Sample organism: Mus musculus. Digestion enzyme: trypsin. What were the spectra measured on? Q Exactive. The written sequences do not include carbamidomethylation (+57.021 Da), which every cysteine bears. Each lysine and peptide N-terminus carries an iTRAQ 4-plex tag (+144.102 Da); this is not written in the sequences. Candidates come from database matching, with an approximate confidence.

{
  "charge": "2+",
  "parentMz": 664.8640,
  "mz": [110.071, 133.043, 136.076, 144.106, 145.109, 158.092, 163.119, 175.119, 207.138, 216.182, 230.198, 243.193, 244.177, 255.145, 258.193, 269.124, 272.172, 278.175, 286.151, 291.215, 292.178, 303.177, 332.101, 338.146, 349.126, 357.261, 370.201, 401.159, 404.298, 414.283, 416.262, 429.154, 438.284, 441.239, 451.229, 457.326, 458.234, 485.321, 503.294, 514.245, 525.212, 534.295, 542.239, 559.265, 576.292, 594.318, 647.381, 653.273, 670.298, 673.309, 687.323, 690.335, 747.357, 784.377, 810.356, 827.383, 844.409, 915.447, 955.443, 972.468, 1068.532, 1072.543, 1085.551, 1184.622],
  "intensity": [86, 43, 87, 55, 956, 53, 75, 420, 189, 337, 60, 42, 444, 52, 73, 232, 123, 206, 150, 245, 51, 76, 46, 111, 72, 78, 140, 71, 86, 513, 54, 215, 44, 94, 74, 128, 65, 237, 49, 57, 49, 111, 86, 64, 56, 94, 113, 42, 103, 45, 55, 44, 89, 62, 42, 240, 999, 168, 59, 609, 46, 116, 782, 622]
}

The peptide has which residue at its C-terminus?
R, that is, arginine.

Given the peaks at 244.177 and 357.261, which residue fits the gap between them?
Here the gap is 113.084, a match for leucine or isoleucine (L/I) with its residue mass of 113.084.

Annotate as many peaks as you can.
175.119 = y1+ +R, 303.177 = y2+ +Q, 416.262 = y3+ +I, 576.292 = y4+ +C, 690.335 = y5+ +N, 747.357 = y6+ +G, 844.409 = y7+ +P, 915.447 = y8+ +A, 972.468 = y9+ +G, 1085.551 = y10+ +L, 244.177 = b1+ +V, 357.261 = b2+ +L, 414.283 = b3+ +G, 485.321 = b4+ +A, 158.092 = y1-NH3+, 286.151 = y2-NH3+, 559.265 = y4-NH3+, 673.309 = y5-NH3+, 827.383 = y7-NH3+, 955.443 = y9-NH3+, 1068.532 = y10-NH3+, 216.182 = a1+, 457.326 = a4+, 269.124 = int. PGN, 332.101 = int. GNC, 429.154 = int. PGNC, 542.239 = int. PGNCI, 670.298 = int. PGNCIQ, 133.043 = C(cam) immonium, 145.109 = tag ion

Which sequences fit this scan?
VLGAPGNCIQR [99%]

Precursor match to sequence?
The calculated m/z equals 664.8649; accordingly, the error equals -1.3 ppm.